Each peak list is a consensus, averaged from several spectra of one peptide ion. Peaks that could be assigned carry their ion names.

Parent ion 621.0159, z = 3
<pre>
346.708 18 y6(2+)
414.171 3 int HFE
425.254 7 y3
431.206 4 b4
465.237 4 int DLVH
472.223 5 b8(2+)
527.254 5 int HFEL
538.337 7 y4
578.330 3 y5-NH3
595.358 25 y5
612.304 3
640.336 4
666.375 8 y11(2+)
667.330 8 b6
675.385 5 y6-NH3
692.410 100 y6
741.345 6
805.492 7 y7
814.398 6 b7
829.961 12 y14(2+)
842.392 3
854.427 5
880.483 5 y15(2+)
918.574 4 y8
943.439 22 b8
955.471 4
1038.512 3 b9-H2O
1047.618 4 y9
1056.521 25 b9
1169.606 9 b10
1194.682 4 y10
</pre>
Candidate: TTDLVHFELLPGLLHR
Reliability: 99%
Elemental formula: C86H137N23O23
Monoisotopic mass: 1860.0258 Da

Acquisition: The sample comes from Zea mays. Fragmentation | CID.